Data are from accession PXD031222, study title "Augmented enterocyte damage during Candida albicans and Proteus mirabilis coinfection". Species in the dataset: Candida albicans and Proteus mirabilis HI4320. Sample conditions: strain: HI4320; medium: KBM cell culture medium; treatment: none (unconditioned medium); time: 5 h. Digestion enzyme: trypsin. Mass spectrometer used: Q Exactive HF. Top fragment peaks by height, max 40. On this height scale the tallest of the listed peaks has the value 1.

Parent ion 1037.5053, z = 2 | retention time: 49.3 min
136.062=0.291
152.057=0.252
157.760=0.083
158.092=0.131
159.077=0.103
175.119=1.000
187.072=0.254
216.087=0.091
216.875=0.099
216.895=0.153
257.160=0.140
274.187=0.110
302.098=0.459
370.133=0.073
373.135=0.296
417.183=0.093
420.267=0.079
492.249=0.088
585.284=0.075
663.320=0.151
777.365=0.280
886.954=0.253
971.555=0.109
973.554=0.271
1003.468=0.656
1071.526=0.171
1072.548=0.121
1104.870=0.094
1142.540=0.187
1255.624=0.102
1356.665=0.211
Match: GEDAQSLTLRPENTAGC[Carbamidomethyl]VR (0.90)
Modified residues: carbamidomethylation on C17 | Chemical formula: C83H140N28O32S | Error: +2.5 ppm | Matched intensity: 67% | Order not shown by the fragments: G1-E2, Q5-R10, P11-E12, T14-C17
Fragment ions: 175.119 is y1 | 274.187 is y2 | 663.320 is y6 | 777.365 is y7 | 1003.468 is y9 | 886.954 is y16²⁺ | 187.072 is b2 | 302.098 is b3 | 373.135 is b4 | 158.092 is y1-NH3 | 257.160 is y2-NH3 | 1142.540 is y10-NH3 | 1255.624 is y11-NH3 | 1356.665 is y12-NH3 | 159.077 is a2